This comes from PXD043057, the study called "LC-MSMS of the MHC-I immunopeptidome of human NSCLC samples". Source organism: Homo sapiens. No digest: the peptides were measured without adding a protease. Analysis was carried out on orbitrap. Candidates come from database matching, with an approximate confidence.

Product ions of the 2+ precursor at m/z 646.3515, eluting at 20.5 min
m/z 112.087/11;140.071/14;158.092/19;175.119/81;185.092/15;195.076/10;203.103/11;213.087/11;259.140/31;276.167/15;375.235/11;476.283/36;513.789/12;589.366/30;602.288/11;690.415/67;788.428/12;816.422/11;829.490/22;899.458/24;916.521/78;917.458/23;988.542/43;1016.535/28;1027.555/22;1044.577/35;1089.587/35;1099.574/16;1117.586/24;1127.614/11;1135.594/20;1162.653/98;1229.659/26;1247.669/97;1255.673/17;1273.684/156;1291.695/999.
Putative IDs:
  ETQSRTITVTR	99%
Calculated monoisotopic mass: 1290.6892 Da
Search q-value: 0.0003
Species: Homo sapiens
Stretches of unproven order: T2-R5
What each peak is: {"precursor": 1291.70, "y10": 1162.65, "y1": 175.12, "y8-NH3": 916.52, "y6": 690.42, "a9": 988.54, "y4": 476.28, "y9-NH3": 1044.58, "a10": 1089.59, "y2-NH3": 259.14, "y5": 589.37, "b9": 1016.54, "b10": 1117.59, "b8-H2O": 899.46, "y7-NH3": 829.49, "y1-NH3": 158.09, "b10-H2O": 1099.57, "y2": 276.17, "a7": 788.43, "a2": 203.10, "Imm-R-NH3": 112.09, "y3": 375.24, "b7": 816.42, "b5": 602.29, "b2-H2O": 213.09}